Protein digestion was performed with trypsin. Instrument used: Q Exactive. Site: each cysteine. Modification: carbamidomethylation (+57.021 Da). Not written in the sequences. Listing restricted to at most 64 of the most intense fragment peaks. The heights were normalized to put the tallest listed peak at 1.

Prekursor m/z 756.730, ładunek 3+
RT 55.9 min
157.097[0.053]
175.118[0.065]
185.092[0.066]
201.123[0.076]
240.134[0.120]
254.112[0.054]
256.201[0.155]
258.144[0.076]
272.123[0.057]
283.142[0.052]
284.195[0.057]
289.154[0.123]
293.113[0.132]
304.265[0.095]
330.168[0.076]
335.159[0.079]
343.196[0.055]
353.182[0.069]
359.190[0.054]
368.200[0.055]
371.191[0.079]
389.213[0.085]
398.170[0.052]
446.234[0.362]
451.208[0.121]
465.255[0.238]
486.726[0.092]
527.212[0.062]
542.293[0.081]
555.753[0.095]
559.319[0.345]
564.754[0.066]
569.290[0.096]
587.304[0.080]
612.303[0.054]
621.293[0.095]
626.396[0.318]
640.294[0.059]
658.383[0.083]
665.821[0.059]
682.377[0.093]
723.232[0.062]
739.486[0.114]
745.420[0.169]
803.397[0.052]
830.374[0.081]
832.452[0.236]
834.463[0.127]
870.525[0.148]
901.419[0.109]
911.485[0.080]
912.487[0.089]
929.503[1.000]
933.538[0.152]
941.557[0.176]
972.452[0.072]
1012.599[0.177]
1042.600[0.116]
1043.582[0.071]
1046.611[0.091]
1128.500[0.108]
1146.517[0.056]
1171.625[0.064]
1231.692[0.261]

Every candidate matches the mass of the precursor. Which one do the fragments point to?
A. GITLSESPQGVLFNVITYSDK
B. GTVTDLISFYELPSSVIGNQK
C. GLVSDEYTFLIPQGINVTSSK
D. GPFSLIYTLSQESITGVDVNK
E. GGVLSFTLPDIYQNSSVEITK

Selected: B, GTVTDLISFYELPSSVIGNQK.

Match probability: 99%
Fragment matches:
157.097  int(PS-CO)
185.092  int(PS)
201.123  int(TV)
240.134  b3-H2O
254.112  int(PSS-H2O)
258.144  b3
272.123  int(PSS)
293.113  int(YE)
359.190  b4
371.191  int(PSSV)
389.213  y3
398.170  int(SFY)
446.234  y4
465.255  y9++
527.212  int(SFYE)
542.293  y5-NH3
559.319  y5
569.290  b6-H2O
587.304  b6
658.383  y6
682.377  b7-H2O
745.420  y7
832.452  y8
911.485  y9-H2O
912.487  y9-NH3
929.503  y9
1171.625  y11